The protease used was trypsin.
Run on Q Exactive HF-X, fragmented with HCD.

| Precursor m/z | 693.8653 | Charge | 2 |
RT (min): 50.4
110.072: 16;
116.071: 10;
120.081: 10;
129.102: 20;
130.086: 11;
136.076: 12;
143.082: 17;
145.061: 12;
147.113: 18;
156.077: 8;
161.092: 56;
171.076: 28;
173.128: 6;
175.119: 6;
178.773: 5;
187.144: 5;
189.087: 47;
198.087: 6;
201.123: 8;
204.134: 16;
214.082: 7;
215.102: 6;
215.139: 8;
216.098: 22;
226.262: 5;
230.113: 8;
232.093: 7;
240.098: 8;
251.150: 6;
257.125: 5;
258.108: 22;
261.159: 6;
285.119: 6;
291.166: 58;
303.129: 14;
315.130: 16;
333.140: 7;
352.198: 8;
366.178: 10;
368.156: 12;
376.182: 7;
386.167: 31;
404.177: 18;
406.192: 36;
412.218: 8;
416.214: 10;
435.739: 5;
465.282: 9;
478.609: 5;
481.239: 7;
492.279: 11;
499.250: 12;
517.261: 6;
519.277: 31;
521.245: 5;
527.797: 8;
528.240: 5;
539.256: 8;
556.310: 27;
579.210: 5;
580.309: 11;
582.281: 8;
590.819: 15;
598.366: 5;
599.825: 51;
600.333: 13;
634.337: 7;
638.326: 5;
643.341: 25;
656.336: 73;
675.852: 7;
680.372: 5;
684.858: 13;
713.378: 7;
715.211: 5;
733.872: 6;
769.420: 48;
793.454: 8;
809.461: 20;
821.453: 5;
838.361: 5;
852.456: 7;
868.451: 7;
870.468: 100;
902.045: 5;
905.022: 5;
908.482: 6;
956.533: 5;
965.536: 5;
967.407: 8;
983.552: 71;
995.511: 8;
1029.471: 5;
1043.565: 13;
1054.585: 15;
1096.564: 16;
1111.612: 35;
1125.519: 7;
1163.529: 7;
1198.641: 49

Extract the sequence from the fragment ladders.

From precursor m/z 693.8653 and charge 2+, the neutral mass comes to 1385.716 Da.

From the C-terminus, the y series, with water plus one proton (19.018) as its origin:
y1 147.113: +128.095 = K
y2 204.134: +57.021 = G
y3 291.166: +87.032 = S
y4 406.192: +115.026 = D
y5 519.277: +113.085 = L/I
y6 656.336: +137.059 = H
y7 769.420: +113.084 = L/I
y8 870.468: +101.048 = T
y9 983.552: +113.084 = L/I
y10 1054.585: +71.033 = A
y11 1111.612: +57.027 = G
y12 1198.641: +87.029 = S
From the last y ion to the whole peptide (MH+): 188.08 = a gap that may be S + T (this step gives no order)

b ladder, starting at 1.007 for a proton, read from the N-terminus:
b2 189.087: +188.080 = a gap that may be G + M, or S + T (this step gives no order)
b4 333.140: +144.053 = a gap that may be G + S (this step gives no order)
b5 404.177: +71.037 = A
b6 517.261: +113.084 = L/I
b 868.451: +351.190 = a gap of unknown composition
b 1096.564: +228.113 = a gap that may be D + L/I, or E + V, or M + P (this step gives no order)
Gap from the last b ion to MH+ - H2O: 272.15 = a gap of unknown composition

From these steps alone: {188.080}SGALTLHLDSGK. Read L as L or I.

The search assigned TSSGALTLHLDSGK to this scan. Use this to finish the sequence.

TS weighs 188.080, for the gap of 188.080.
Peptide mass: 1385.715 Da (calculated).

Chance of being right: 99%
Fragment ions: 110.07 H immonium; 129.10 y1-H2O; 130.09 y1-NH3; 145.06 internal SG; 147.11 y1; 161.09 a2; 171.08 b2-H2O; 187.14 internal LT-CO; 189.09 b2; 198.09 internal SGA-H2O; 204.13 y2; 214.08 internal SSG-H2O; 215.14 internal LT; 216.10 internal SGA; 232.09 internal SSG; 251.15 internal LH; 258.11 b3-H2O; 291.17 y3; 303.13 internal SSGA; 315.13 b4-H2O; 333.14 b4; 352.20 internal TLH; 366.18 internal HLD; 376.18 a5; 386.17 b5-H2O; 404.18 b5; 406.19 y4; 435.74 y8++; 465.28 internal LTLH; 492.28 y9++; 499.25 b6-H2O; 517.26 b6; 519.28 y5; 527.80 y10++; 556.31 y11++; 590.82 y12-H2O++; 599.83 y12++; 634.34 y13-H2O++; 638.33 y6-H2O; 643.34 y13++; 656.34 y6; 684.86 parent-H2O++; 713.38 b8-H2O; 769.42 y7; 852.46 y8-H2O; 868.45 b9; 870.47 y8; 965.54 y9-H2O; 983.55 y9; 1054.59 y10; 1096.56 b11; 1111.61 y11; 1198.64 y12